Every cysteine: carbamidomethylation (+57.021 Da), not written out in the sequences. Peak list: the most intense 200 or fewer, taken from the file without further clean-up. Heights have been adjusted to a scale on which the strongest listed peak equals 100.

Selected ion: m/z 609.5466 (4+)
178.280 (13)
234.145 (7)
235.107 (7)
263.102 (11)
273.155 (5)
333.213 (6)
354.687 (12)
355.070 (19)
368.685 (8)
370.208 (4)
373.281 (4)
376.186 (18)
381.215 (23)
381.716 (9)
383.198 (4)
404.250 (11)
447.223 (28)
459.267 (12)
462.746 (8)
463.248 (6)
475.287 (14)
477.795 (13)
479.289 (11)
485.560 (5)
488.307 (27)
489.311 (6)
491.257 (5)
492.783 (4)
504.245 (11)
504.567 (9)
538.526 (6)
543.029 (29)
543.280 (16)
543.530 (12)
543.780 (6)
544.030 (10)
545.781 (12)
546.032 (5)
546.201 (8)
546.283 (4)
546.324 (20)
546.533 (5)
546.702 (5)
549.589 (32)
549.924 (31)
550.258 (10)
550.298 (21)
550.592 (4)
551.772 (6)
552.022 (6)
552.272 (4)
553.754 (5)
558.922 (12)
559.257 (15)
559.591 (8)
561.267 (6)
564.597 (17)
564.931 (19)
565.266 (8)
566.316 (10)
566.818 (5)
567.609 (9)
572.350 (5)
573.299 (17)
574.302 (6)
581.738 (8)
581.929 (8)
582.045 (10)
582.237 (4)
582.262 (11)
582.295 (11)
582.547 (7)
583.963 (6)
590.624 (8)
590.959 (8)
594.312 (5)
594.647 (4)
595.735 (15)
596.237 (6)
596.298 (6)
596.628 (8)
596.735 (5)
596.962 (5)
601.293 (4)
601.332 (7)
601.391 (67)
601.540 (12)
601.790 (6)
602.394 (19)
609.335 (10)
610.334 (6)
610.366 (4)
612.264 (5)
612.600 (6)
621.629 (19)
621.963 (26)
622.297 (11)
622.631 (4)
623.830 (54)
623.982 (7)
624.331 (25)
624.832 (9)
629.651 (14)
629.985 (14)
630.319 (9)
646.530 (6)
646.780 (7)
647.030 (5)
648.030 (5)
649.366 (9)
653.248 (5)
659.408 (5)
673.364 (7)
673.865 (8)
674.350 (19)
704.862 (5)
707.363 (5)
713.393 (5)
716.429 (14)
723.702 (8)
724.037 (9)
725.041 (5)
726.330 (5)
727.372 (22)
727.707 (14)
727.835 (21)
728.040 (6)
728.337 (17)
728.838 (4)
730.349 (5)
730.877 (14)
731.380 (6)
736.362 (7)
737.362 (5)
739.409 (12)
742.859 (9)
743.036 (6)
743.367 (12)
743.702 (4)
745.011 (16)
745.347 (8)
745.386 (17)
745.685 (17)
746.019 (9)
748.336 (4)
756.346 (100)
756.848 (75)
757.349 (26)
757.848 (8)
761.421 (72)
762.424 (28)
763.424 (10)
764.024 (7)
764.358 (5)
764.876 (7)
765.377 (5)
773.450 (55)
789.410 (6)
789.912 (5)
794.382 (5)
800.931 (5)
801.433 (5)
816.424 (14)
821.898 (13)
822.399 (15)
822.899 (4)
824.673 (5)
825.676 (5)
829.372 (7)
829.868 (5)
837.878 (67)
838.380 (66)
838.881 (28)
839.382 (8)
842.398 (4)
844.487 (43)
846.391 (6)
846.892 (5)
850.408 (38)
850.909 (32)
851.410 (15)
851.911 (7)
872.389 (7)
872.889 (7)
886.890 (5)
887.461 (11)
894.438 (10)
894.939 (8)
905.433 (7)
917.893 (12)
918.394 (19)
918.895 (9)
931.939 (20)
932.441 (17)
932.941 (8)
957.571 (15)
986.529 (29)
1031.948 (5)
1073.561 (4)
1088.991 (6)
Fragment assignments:
373.281	y3 +LLK
488.307	y4 +D
601.391	y5 +I
761.421	y6 +C
381.215	y6^2+
462.746	y7^2+ +Y
491.257	y8^2+ +G
707.363	y11^2+ +RFE
764.876	y12^2+ +D
821.898	y13^2+ +N
850.408	y14^2+ +G
931.939	y15^2+ +Y
621.629	y15^3+
573.299	b5
736.362	b6 +Y
368.685	b6^2+
727.835	b12^2+
485.560	b12^3+
756.346	b13^2+ +G
504.567	b13^3+
837.878	b14^2+ +Y
558.922	b14^3+
917.893	b15^2+ +C
612.264	b15^3+
1031.948	b17^2+ +ID
829.372	b14-NH3^2+
381.716	y6^2+ iso1
463.248	y7^2+ iso1
489.311	y4 iso1
559.257	b14^3+ iso1
559.591	b14^3+ iso2
574.302	b5 iso1
602.394	y5 iso1
612.600	b15^3+ iso1
621.963	y15^3+ iso1
622.297	y15^3+ iso2
622.631	y15^3+ iso3
728.337	b12^2+ iso1
728.838	b12^2+ iso2
737.362	b6 iso1
756.848	b13^2+ iso1
757.349	b13^2+ iso2
757.848	b13^2+ iso3
762.424	y6 iso1
763.424	y6 iso2
765.377	y12^2+ iso1
822.399	y13^2+ iso1
822.899	y13^2+ iso2
829.868	b14-NH3^2+ iso1
838.380	b14^2+ iso1
838.881	b14^2+ iso2
839.382	b14^2+ iso3
850.909	y14^2+ iso1
851.410	y14^2+ iso2
851.911	y14^2+ iso3
918.394	b15^2+ iso1
918.895	b15^2+ iso2
932.441	y15^2+ iso1
932.941	y15^2+ iso2
Best match: SDRTLYGNDRFEGYCIDLLK [90%]
Modifications: only the fixed ones; Chemical formula: C106H163N29O35S; Calculated mass: 2434.1587 Da; Precursor error: -0.6 ppm; Share of listed intensity explained: 43%; Bonds covered: 11 of 19; Organism: Mus musculus

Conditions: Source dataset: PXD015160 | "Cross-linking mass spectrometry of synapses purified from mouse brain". The sample analysed here came from Mus musculus. Recorded for this sample: material: hippocampal synaptosomes; treatment: DSSO cross-linking. The protease used was trypsin. Mass spectrometer: LTQ Orbitrap. Fragmentation method: CID.